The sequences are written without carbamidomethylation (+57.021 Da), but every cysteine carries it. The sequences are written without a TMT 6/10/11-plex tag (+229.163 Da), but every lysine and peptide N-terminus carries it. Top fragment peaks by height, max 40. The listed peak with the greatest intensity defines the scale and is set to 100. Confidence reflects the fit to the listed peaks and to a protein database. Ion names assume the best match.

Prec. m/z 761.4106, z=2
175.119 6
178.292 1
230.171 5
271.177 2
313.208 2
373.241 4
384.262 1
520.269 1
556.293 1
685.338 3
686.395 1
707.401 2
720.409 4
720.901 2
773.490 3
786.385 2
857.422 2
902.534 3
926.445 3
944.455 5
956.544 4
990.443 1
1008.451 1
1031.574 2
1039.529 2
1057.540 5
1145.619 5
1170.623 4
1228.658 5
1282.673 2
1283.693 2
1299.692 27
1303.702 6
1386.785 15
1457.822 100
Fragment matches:
y1: 175.119
b7-64: 944.455
tag ion: 230.171
y10: 1145.619
b8-64: 1057.540
b9-64: 1170.623
y7: 773.490
y8: 902.534
b4-64: 685.338
b6-64: 857.422
y2-17: 271.177
y9: 1031.574
b5-64: 786.385
b7-18: 990.443
b3-64: 556.293
y3-17: 384.262
b7: 1008.451
Suggested sequence: M(+15.99)NEETASLLLR (prob. 0.90)
Modified residues: oxidation on M1 | Molecular formula: C61[13C]4H113N16[15N]O22S | Theoretical neutral mass: 1520.8071 Da | Error: -0.3 ppm | Intensity explained: 22% | Bonds covered: 6 of 10 | Order not shown by the fragments: T5-S7

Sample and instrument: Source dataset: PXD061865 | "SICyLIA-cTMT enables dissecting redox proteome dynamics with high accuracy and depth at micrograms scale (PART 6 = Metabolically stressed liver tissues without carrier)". The material is from Mus musculus. This study develops SICyLIA-TMT, which labels reduced and reversibly oxidized cysteines with light and heavy iodoacetamide and multiplexes samples with TMT, to quantify cysteine oxidation and protein levels together. This part measures liver tissue from leptin-deficient obese ob/ob mice and lean wild-type mice without a carrier channel, with all samples mixed in one TMT set. Sample conditions: strain: C57BL/6J background; material: liver; tmt channels: wild type and ob/ob mouse livers. The digesting enzyme was trypsin. What were the spectra measured on? Orbitrap Fusion Lumos. Charge deconvolution was applied to those fragments whose charge was readable.